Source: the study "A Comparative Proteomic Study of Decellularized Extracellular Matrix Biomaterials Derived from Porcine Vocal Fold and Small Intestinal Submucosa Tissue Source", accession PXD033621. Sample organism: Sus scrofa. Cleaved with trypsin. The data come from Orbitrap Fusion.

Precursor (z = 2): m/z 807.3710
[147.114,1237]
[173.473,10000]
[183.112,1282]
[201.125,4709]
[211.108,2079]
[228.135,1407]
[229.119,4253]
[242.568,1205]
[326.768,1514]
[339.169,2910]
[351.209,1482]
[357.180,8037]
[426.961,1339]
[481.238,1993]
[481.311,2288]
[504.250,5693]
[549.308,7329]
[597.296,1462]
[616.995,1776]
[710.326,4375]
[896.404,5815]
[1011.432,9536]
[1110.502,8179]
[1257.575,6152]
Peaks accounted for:
147.11: y(1) +K
351.21: y(3) +GF
549.31: y(5) +PT
710.33: y(6) +C[Carboxymethyl]
896.40: y(7) +W
1011.43: y(8) +D
1110.50: y(9) +V
1257.58: y(10) +F
229.12: b(2) +[Formyl]-SI
357.18: b(3) +Q
504.25: b(4) +F
211.11: b(2)-H2O
339.17: b(3)-H2O
201.13: a(2)
Putative peptide: [Formyl]-SIQFVDWC[Carboxymethyl]PTGFK
Reliability: moderate
Next best: S[Formyl]IQFVDWC[Carboxymethyl]PTGFK (very weak)
The doubt is over which residue is modified.
Observed mass: 1612.727 Da